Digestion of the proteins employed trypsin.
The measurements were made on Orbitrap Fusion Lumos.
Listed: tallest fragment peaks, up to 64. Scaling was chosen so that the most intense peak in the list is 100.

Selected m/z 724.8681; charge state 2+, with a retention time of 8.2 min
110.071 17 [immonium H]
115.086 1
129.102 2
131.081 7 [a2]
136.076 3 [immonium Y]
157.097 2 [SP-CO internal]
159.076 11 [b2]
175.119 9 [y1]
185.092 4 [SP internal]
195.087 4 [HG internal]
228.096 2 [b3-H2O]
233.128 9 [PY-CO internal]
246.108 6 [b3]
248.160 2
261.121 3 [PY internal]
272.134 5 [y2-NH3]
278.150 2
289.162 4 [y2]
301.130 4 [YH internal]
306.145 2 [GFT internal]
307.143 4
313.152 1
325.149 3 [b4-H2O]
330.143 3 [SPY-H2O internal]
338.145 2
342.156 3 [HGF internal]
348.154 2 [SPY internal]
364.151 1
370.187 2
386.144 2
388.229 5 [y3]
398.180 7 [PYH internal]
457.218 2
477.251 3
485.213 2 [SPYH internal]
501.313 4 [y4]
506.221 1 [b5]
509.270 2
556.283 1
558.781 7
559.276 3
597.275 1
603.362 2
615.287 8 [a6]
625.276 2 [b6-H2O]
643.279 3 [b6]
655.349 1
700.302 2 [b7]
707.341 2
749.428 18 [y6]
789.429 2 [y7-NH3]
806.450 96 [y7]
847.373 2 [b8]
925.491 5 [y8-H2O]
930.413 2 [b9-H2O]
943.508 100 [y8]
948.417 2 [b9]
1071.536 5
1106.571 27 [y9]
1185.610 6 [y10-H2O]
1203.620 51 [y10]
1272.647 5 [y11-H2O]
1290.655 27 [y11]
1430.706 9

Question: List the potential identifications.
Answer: {"SASPYHGFTIVNR": "99%"}

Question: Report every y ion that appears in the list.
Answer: y1, y2, y3, y4, y6, y7, y8, y9, y10 and y11.

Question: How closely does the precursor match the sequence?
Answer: Since the calculated m/z is 724.8677, the error works out to +0.6 ppm.

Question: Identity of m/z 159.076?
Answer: Peak m/z 159.076 -> b2: the first 2 residues (SA), charge 1+.

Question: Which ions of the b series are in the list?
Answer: b2, b3, b5, b6, b7, b8 and b9.